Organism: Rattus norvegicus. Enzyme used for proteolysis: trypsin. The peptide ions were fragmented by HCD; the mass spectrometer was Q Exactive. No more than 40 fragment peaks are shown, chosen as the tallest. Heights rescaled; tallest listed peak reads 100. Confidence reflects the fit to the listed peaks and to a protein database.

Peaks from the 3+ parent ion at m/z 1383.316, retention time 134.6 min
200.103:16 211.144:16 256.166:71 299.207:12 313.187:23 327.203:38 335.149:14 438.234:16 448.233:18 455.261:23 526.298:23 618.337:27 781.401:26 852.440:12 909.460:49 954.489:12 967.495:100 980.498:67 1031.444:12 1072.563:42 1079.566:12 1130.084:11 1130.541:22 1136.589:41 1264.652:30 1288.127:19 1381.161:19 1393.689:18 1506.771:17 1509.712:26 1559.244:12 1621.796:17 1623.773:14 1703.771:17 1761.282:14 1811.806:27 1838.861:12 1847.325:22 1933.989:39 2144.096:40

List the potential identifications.
AALAQATDC[+57.0215]EVEQWNSDDPIPSKDLEQGVAGAYGLLC[+57.0215]R
How sure: 99%

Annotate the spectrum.
AQ internal: 200.103
PI internal: 211.144
b3: 256.166
a4: 299.207
LAQ internal: 313.187
b4: 327.203
y2: 335.149
b5-NH3: 438.234
y3: 448.233
b5: 455.261
b6: 526.298
y5: 618.337
y6: 781.401
y7: 852.440
y8: 909.460
y18²⁺: 967.495
y9: 980.498
b10: 1031.444
y20²⁺: 1072.563
y10: 1079.566
y21²⁺: 1130.084
y11: 1136.589
y12: 1264.652
y24²⁺: 1288.127
y25²⁺: 1381.161
y13: 1393.689
y14: 1506.771
y27²⁺: 1509.712
y28²⁺: 1559.244
y15: 1621.796
y29²⁺: 1623.773
y30²⁺: 1703.771
y32²⁺: 1811.806
y33²⁺: 1847.325
y18: 1933.989
y20: 2144.096

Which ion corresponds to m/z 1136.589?
The identity of the m/z 1136.589 peak is y11: the last 11 residues (GVAGAYGLLCR), charge 1+.

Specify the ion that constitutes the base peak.
That's y18²⁺ at m/z 967.495, in other words the last 18 residues (PSKDLEQGVAGAYGLLCR), charge 2+.